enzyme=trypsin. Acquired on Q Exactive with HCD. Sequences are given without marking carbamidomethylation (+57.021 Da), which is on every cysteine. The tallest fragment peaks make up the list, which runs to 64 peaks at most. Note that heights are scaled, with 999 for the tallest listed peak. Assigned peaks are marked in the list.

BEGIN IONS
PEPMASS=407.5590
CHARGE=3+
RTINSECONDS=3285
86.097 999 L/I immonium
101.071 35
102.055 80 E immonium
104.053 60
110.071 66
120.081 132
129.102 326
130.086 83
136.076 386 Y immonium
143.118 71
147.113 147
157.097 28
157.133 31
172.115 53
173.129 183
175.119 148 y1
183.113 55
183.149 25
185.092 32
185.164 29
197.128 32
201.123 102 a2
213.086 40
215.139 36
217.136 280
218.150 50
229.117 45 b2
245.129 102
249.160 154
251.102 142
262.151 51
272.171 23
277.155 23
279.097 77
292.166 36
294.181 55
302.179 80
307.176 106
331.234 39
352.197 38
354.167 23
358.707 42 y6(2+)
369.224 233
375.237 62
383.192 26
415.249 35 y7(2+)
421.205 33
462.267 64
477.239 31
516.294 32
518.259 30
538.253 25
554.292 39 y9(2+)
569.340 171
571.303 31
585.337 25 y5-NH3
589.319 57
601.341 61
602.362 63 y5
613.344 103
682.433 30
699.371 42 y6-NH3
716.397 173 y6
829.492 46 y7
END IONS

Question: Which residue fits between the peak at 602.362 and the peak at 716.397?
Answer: The gap amounts to 114.035; the matching residue is asparagine (N) at residue mass 114.043.

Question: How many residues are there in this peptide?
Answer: Number of residues: 10.

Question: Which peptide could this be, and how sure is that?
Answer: IDYINGEIKR
Chance of being right: 0.99

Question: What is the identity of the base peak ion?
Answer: m/z 86.097 is due to L/I immonium, that is, the immonium ion of leucine or isoleucine.